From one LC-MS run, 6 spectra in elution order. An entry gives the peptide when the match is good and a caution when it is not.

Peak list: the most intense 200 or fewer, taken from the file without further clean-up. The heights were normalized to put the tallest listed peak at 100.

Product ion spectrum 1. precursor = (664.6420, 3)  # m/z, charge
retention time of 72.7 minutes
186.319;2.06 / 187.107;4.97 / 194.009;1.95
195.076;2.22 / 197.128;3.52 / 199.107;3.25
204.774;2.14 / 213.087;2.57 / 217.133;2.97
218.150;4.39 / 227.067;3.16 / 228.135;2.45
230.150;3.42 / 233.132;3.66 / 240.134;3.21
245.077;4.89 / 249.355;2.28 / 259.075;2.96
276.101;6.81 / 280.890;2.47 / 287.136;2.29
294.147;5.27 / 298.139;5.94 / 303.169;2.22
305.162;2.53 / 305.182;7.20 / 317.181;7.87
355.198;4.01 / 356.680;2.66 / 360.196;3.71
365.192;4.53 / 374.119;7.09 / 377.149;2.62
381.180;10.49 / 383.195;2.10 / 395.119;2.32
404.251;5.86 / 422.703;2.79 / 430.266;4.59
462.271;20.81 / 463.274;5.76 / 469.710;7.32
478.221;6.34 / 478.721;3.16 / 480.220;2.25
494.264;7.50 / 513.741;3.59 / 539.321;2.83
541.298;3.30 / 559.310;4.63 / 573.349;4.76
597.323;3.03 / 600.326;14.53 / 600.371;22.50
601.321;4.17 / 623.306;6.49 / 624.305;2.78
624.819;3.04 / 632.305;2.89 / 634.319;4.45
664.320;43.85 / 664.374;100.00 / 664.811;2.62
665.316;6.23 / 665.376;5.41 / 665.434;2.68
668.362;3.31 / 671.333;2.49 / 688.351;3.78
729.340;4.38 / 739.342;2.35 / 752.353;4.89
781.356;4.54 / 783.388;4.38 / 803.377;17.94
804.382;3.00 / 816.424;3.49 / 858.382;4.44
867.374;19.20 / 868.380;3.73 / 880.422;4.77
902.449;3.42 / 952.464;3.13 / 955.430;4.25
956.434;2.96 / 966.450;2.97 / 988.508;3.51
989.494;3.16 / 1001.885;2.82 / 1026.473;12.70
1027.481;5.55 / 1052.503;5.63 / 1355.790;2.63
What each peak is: 294.147 (y2 +M[+15.9949]K), 381.180 (y3 +S), 494.264 (y4 +I), 623.306 (y5 +E), 752.353 (y6 +E), 867.374 (y7 +D), 966.450 (y8 +V), 298.139 (b3 +APE), 539.321 (b5 +KL), 668.362 (b6 +E), 783.388 (b7 +D), 1026.473 (b9 +QD), 513.741 (b9²⁺), 230.150 (y2-CH4SO), 317.181 (y3-CH4SO), 430.266 (y4-CH4SO), 559.310 (y5-CH4SO), 688.351 (y6-CH4SO), 803.377 (y7-CH4SO), 902.449 (y8-CH4SO), 383.195 (b7-H2O²⁺), 355.198 (internal PEK), 374.119 (internal DEE), 597.323 (internal PEKLE), 624.305 (y5 M+1), 804.382 (y7-CH4SO M+1), 868.380 (y7 M+1), 1027.481 (b9 M+1)
Peptide: APEKLEDQDVDEEISM[+15.9949]K
Probability: 0.99
Probable co-eluting peptide: M[+15.9949]QTAVM[+15.9949]GDPFAK (2+, m/z 664.31): 218.150 (y2), 276.101 (b2), 377.149 (b3), 462.271 (y4), 634.319 (y6), 781.356 (y7), 880.422 (y8), 1052.503 (y10)

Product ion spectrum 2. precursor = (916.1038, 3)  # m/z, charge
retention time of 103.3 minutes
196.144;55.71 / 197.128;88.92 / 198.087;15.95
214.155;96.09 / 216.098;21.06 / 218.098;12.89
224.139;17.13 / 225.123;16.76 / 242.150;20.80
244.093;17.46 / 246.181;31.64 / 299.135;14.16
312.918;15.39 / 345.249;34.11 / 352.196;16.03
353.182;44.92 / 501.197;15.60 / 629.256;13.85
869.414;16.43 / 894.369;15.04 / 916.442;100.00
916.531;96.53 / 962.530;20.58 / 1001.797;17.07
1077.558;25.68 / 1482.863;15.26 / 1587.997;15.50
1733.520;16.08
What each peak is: 246.181 (y2 +VK), 345.249 (y3 +V), 962.530 (y8), 1077.558 (y9 +D), 242.150 (b2 +QI), 224.139 (b2-H2O), 225.123 (b2-NH3), 352.196 (b3-H2O), 353.182 (b3-NH3), 869.414 (b8-H2O), 214.155 (a2), 198.087 (internal QS-H2O), 216.098 (internal QS), 244.093 (internal NE)
Peptide: QIQSTNSQM[+15.9949]TSGDFKDFNENIVVK
Probability: 0.60

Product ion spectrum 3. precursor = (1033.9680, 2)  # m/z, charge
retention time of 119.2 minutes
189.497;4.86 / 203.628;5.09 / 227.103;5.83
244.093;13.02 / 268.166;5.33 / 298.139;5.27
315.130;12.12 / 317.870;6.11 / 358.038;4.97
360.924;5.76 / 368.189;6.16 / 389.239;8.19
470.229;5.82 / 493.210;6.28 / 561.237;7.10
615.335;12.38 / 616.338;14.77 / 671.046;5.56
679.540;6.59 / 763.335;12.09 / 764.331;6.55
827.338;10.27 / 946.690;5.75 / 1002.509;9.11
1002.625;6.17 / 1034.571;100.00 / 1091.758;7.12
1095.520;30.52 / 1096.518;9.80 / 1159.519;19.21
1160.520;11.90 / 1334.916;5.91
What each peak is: 1159.519 (y10), 244.093 (b3 +GAD), 315.130 (b4 +A), 1095.520 (y10-CH4SO), 1096.518 (y10-CH4SO M+1), 1160.520 (y10 M+1)
Peptide: GADAVFTM[+15.9949]VPPNM[+15.9949]NAADWK
Probability: 0.60

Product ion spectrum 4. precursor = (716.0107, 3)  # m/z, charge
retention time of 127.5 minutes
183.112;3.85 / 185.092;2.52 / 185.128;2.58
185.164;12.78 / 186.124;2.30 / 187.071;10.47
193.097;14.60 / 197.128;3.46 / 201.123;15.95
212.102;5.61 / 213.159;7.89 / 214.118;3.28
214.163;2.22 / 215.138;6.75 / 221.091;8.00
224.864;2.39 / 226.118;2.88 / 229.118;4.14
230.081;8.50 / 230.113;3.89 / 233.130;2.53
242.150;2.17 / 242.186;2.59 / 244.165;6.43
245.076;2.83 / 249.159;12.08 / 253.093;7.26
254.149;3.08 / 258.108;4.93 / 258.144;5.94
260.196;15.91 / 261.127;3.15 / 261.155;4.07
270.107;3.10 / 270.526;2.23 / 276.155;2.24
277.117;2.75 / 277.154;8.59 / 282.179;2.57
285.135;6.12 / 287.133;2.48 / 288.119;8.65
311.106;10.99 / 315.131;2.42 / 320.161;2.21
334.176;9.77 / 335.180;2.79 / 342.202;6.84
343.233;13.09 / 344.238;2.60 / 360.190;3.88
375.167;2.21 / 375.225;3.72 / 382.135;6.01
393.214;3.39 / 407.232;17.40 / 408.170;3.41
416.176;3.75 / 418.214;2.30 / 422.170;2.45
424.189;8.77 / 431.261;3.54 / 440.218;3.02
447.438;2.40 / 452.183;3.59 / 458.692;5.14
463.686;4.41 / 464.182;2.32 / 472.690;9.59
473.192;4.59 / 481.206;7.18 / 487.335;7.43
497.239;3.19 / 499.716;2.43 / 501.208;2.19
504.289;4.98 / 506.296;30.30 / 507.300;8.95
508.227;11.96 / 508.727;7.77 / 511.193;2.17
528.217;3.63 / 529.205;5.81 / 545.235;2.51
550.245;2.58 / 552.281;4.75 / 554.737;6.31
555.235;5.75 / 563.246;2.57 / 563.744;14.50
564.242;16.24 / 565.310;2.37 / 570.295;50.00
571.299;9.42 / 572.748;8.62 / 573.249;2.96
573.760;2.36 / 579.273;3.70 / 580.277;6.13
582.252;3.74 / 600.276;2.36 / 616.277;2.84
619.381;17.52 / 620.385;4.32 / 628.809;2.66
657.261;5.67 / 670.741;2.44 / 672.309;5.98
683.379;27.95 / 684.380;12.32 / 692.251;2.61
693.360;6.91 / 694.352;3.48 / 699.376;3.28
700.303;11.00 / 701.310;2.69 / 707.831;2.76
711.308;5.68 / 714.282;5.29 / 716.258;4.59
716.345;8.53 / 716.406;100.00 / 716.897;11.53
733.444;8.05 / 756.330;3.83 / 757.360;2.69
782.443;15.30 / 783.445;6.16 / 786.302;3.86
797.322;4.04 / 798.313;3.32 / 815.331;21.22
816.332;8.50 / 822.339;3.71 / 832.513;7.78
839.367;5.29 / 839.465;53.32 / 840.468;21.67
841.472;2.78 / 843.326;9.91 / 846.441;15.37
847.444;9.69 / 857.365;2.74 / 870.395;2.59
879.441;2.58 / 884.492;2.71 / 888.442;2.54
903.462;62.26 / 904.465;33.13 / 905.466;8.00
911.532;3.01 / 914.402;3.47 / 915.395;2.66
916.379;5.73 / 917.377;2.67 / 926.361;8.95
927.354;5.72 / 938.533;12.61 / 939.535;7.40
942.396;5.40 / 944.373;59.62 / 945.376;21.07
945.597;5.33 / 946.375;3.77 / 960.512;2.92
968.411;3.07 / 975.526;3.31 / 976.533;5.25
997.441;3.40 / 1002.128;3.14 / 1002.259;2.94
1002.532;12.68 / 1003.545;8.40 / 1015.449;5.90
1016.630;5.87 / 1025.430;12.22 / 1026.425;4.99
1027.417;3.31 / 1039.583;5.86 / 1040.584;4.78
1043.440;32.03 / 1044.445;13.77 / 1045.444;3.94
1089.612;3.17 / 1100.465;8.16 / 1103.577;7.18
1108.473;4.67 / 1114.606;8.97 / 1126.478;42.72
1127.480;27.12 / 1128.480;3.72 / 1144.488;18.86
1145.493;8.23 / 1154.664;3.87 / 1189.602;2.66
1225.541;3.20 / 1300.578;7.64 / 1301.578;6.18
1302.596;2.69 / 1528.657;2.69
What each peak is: 260.196 (y2 +LK), 407.232 (y3 +M[+15.9949]), 570.295 (y4 +Y), 683.379 (y5 +I), 846.441 (y6 +Y), 903.462 (y7 +G), 1002.532 (y8 +V), 1103.577 (y9 +T), 288.119 (b3 +TGE), 416.176 (b4 +Q), 563.246 (b5 +F), 700.303 (b6 +H), 815.331 (b7 +D), 408.170 (b7²⁺), 944.373 (b8 +E), 472.690 (b8²⁺), 1043.440 (b9 +V), 1144.488 (b10 +T), 572.748 (b10²⁺), 1300.578 (b12 +VG), 870.395 (b15²⁺ +YIY), 242.186 (y2-H2O), 343.233 (y3-CH4SO), 506.296 (y4-CH4SO), 552.281 (y4-H2O), 619.381 (y5-CH4SO), 782.443 (y6-CH4SO), 839.465 (y7-CH4SO), 938.533 (y8-CH4SO), 1039.583 (y9-CH4SO), 270.107 (b3-H2O), 545.235 (b5-H2O), 797.322 (b7-H2O), 926.361 (b8-H2O), 463.686 (b8-H2O²⁺), 1025.430 (b9-H2O), 1126.478 (b10-H2O), 563.744 (b10-H2O²⁺), 1225.541 (b11-H2O), 672.309 (a6), 916.379 (a8), 1015.449 (a9), 183.112 (internal VT-H2O), 187.071 (internal GE), 193.097 (internal GY-CO), 201.123 (internal VT), 221.091 (internal GY), 229.118 (internal EV), 230.113 (internal EQ-CO), 233.130 (internal M[+15.9949]L-CO), 245.076 (internal DE), 249.159 (internal YI-CO), 253.093 (internal HD), 258.108 (internal EQ), 258.144 (internal TVG), 261.127 (internal M[+15.9949]L), 277.154 (internal YI), 285.135 (internal FH), 311.106 (internal YM[+15.9949]), 315.131 (internal GEQ), 320.161 (internal VGY), 334.176 (internal GYI), 382.135 (internal HDE), 424.189 (internal IYM[+15.9949]), 440.218 (internal YIY), 481.206 (internal HDEV), 497.239 (internal GYIY), 528.217 (internal QFHD), 529.205 (internal FHDE), 335.180 (internal GYI M+1), 344.238 (y3-CH4SO M+1), 473.192 (b8²⁺ M+1), 507.300 (y4-CH4SO M+1), 564.242 (b10-H2O²⁺ M+1), 571.299 (y4 M+1), 573.249 (b10²⁺ M+1), 620.385 (y5-CH4SO M+1), 684.380 (y5 M+1), 701.310 (b6 M+1), 783.445 (y6-CH4SO M+1), 816.332 (b7 M+1), 840.468 (y7-CH4SO M+1), 841.472 (y7-CH4SO M+2), 847.444 (y6 M+1), 904.465 (y7 M+1), 905.466 (y7 M+2), 917.377 (a8 M+1), 939.535 (y8-CH4SO M+1), 945.376 (b8 M+1), 946.375 (b8 M+2), 1026.425 (b9-H2O M+1), 1040.584 (y9-CH4SO M+1), 1044.445 (b9 M+1), 1045.444 (b9 M+2), 1127.480 (b10-H2O M+1), 1128.480 (b10-H2O M+2), 1145.493 (b10 M+1), 1301.578 (b12 M+1)
Peptide: TGEQFHDEVTVGYIYM[+15.9949]LK
Probability: 0.99

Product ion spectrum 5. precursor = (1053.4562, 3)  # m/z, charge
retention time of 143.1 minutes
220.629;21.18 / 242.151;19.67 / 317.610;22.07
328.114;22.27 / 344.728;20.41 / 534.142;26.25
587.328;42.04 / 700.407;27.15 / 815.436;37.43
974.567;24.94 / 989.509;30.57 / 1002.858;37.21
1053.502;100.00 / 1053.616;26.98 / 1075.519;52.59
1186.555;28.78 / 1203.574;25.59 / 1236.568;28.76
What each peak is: 587.328 (y5), 700.407 (y6 +L), 815.436 (y7 +D), 1075.519 (y9 +ME), 1203.574 (y10 +Q), 1186.555 (y10-NH3), 242.151 (internal LQ), 328.114 (internal PDD)
Peptide: YDEISEEM[+15.9949]M[+15.9949]PDDVLQQQMEDLGQQVR
Probability: 0.60

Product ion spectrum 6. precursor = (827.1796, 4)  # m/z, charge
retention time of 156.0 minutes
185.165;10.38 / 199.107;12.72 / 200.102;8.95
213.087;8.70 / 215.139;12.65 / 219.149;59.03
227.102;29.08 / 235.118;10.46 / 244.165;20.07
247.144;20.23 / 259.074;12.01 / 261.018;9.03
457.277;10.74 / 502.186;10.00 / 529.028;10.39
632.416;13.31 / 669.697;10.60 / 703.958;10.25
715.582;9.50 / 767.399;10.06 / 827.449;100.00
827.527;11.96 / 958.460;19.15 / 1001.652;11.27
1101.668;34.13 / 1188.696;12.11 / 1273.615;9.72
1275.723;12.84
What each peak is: 244.165 (y2 +PK), 632.416 (y5 +LFK), 1101.668 (y10), 1188.696 (y11 +S), 1275.723 (y12 +S), 247.144 (b2 +FV), 767.399 (y14-H2O²⁺), 219.149 (a2), 199.107 (internal PT)
Peptide: FVEAALSHIETEQVSIEM[+15.9949]SSPTTAVLFKPK
Probability: 0.60

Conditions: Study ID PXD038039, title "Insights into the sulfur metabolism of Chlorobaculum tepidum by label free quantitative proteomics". The sample is from Chlorobaculum tepidum TLS. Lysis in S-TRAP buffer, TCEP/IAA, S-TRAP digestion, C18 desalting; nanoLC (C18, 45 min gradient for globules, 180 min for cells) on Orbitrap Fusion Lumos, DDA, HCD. The sample: material: whole cell lysate; time: 20 hours post incubation. The proteins were cleaved with trypsin. The fragments were produced by HCD.